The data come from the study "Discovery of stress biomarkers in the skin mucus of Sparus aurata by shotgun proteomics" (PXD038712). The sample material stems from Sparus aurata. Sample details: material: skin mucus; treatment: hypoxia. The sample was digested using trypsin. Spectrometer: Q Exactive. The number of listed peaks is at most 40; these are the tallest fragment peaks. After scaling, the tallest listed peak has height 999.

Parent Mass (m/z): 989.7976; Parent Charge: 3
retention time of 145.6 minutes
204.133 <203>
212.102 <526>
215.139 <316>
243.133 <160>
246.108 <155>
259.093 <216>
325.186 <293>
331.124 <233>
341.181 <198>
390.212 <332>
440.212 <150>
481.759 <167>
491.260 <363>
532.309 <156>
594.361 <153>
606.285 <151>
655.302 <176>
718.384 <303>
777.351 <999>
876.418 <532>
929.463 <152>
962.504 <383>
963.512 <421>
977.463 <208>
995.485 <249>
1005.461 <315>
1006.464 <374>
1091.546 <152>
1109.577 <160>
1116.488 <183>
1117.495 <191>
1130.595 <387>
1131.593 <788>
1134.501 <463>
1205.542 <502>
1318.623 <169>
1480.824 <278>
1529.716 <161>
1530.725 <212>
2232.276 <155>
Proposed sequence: SGTIFDNFLITNDPNLAEEVGNDTWGK
Confidence in the match: strong
Alternatives: none
Chemical formula: C131H195N33O46 | Matched intensity: 67% | Backbone bonds with an ion: 13 of 26 | Precursor neutral mass: 2966.371 Da | Residues whose order the peaks leave open: S1-T3, I4-L9, I10-D13, P14-N15, G21-N22, G26-K27
Fragment matches: 777.351 is y7, 876.418 is y8, 212.102 is PN internal, 1205.542 is y11, 1134.501 is y10, 1006.464 is y9 M+1, 491.260 is y4, 390.212 is y3, 215.139 is TI internal, 1005.461 is y9, 325.186 is PNL internal, 995.485 is b9, 331.124 is TND internal, 259.093 is EE internal, 1530.725 is y14 M+1, 977.463 is b9-H2O, 204.133 is y2, 341.181 is b4-H2O, 1117.495 is y10-H2O M+1, 1116.488 is y10-H2O, 1318.623 is y12, 1529.716 is y14, 246.108 is b3, 1091.546 is b10-NH3, 606.285 is y5, 440.212 is DPNL internal